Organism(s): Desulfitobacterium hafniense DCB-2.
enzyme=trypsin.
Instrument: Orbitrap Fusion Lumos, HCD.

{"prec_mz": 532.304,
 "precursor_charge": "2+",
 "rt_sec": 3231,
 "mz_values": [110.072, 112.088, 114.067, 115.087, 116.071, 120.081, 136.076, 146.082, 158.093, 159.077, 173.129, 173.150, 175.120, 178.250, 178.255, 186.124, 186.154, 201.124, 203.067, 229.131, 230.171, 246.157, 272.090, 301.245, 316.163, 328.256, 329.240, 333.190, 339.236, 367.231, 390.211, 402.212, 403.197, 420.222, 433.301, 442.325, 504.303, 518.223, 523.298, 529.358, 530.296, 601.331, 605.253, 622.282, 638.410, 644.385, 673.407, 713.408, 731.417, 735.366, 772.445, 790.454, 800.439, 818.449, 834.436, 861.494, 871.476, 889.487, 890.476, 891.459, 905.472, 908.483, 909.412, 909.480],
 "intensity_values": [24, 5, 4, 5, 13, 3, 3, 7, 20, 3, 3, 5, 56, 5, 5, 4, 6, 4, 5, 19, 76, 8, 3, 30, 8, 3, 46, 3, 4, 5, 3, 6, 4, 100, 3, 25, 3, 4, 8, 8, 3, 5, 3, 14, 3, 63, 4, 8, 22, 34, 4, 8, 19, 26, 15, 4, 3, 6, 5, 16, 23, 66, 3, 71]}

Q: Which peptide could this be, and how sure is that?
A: {"[+229.1629]-VISDSSAR": 0.99}

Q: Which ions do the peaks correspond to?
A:
- 112.088: imm(R-NH3)
- 158.093: y1-NH3
- 159.077: internal-SA
- 173.129: internal-IS-CO
- 175.120: y1
- 201.124: internal-IS
- 203.067: internal-SD
- 229.131: y2-NH3
- 230.171: whole tag
- 246.157: y2
- 301.245: a1
- 316.163: y3-NH3
- 329.240: b1
- 333.190: y3
- 402.212: y4-H2O
- 403.197: y4-NH3
- 420.222: y4
- 442.325: b2
- 518.223: y5-NH3
- 523.298: precursor-H2O++
- 529.358: b3
- 605.253: y6-NH3
- 622.282: y6
- 644.385: b4
- 713.408: b5-H2O
- 731.417: b5
- 735.366: y7
- 790.454: a6
- 800.439: b6-H2O
- 818.449: b6
- 861.494: a7
- 871.476: b7-H2O
- 889.487: b7

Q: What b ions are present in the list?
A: b1, b2, b3, b4, b5, b6 and b7.

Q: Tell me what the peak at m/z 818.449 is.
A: m/z 818.449 is assigned as b6, that is, the first 6 residues (VISDSS), charge 1+.